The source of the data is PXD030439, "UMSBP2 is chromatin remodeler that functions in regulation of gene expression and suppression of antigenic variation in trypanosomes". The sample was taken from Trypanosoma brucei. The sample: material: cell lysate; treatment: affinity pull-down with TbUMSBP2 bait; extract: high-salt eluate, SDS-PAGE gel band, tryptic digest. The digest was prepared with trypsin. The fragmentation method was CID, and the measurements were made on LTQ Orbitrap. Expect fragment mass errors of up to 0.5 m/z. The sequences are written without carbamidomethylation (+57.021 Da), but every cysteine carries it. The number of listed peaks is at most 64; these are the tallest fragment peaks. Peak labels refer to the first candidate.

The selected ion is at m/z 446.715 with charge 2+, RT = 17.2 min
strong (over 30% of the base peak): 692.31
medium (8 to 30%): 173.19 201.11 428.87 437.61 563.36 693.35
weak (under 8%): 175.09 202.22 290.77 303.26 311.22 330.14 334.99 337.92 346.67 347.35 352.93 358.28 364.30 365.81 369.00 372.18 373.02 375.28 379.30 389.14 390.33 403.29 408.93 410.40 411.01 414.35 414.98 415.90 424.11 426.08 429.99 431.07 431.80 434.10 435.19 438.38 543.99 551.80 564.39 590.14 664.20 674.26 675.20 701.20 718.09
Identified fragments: y1 (175.09) | y2 (303.26) | y3 (434.10) | y4 (563.36) | y5 (692.31) | y5(2+) (346.67) | b2 (201.11) | b3 (330.14) | b5 (590.14) | a2 (173.19) | prec-H2O(2+) (437.61) | y4 13C (564.39) | y5 13C (693.35)
Plausible peptides: {"SIEEMQR": "firm"}
Elemental formula: C35H61N11O14S; Calculated monoisotopic mass: 891.4120 Da; Species: Trypanosoma brucei; Observed mass: 891.415 Da